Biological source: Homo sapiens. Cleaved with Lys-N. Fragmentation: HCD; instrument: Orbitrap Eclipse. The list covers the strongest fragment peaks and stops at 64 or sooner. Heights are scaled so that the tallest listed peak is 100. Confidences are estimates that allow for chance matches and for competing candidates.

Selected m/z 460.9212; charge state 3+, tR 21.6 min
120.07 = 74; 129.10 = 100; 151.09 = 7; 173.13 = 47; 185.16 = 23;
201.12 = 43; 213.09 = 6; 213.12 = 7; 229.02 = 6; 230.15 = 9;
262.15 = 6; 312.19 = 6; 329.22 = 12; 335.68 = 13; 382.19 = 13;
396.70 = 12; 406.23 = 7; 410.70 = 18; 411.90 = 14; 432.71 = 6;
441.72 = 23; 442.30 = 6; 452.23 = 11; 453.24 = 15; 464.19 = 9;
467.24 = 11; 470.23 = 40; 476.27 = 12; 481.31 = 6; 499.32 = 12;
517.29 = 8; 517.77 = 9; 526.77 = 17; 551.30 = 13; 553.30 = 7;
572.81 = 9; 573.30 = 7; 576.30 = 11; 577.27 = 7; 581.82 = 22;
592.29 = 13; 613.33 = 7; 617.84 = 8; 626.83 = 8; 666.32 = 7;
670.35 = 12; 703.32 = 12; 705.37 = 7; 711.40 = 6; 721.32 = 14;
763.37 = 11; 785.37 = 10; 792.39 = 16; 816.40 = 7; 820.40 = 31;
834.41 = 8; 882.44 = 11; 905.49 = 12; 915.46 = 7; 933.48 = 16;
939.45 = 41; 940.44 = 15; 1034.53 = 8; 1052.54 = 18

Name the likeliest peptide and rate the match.
KTVIGPDGHKEVT
Estimated confidence: confident, 99%

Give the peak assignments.
120.07: y1, 201.12: y2-H2O, 213.09: internal-PD, 213.12: b2-NH3, 230.15: b2, 312.19: b3-NH3, 329.22: b3, 335.68: y6 2+, 432.71: y8-H2O 2+, 441.72: y8 2+, 442.30: b4, 452.23: internal-GHKE, 453.24: b9 2+, 470.23: y9 2+, 476.27: y4, 481.31: b5-H2O, 499.32: b5, 517.29: b10 2+, 526.77: y10 2+, 572.81: b11-H2O 2+, 573.30: b11-NH3 2+, 576.30: y11 2+, 581.82: b11 2+, 613.33: y5, 626.83: y12 2+, 670.35: y6, 711.40: b7, 785.37: y7, 882.44: y8, 905.49: b9, 939.45: y9, 1034.53: y10-H2O, 1052.54: y10

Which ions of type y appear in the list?
y1, y4, y5, y6, y7, y8, y9, y10, y11 and y12.

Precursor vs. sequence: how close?
Computed m/z 460.9209, giving +0.6 ppm error.